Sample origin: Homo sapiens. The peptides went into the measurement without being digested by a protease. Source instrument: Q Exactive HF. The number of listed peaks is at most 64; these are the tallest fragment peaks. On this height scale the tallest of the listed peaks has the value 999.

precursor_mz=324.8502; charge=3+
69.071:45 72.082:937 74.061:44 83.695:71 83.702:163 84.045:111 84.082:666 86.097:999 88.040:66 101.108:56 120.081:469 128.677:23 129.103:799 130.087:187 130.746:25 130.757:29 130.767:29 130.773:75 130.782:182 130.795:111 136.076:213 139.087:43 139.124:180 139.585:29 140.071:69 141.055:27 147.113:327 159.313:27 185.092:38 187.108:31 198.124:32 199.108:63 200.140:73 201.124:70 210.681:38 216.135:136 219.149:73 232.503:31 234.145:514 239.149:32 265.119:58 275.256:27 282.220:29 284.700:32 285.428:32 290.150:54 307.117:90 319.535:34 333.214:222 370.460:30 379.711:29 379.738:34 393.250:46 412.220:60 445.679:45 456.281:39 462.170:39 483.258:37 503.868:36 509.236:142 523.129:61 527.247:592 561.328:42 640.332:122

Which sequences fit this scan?
- SNLPDIVSK (prob. 90%)

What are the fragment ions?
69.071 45 none
72.082 937 immonium V
74.061 44 y1++
83.695 71 none
83.702 163 none
84.045 111 none
84.082 666 immonium K-NH3
86.097 999 immonium L/I
88.040 66 immonium D
101.108 56 immonium K
120.081 469 none
128.677 23 none
129.103 799 y1-H2O+
130.087 187 y1-NH3+
130.746 25 none
130.757 29 none
130.767 29 none
130.773 75 none
130.782 182 none
130.795 111 none
136.076 213 none
139.087 43 none
139.124 180 none
139.585 29 none
140.071 69 none
141.055 27 none
147.113 327 y1+
159.313 27 none
185.092 38 none
187.108 31 internal VS
198.124 32 none
199.108 63 none
200.140 73 none
201.124 70 none
210.681 38 none
216.135 136 y2-H2O+
219.149 73 none
232.503 31 none
234.145 514 y2+
239.149 32 none
265.119 58 none
275.256 27 none
282.220 29 none
284.700 32 none
285.428 32 none
290.150 54 none
307.117 90 none
319.535 34 none
333.214 222 y3+
370.460 30 none
379.711 29 none
379.738 34 none
393.250 46 none
412.220 60 b4+
445.679 45 none
456.281 39 none
462.170 39 none
483.258 37 none
503.868 36 none
509.236 142 b5-H2O+
523.129 61 none
527.247 592 b5+
561.328 42 y5+
640.332 122 b6+

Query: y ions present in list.
y1, y2, y3 and y5.

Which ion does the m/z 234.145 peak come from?
You are looking at y2+ at m/z 234.145, which corresponds to the last 2 residues (SK), charge 1+.

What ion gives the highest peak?
m/z 86.097 is due to immonium L/I, that is, the immonium ion of leucine or isoleucine.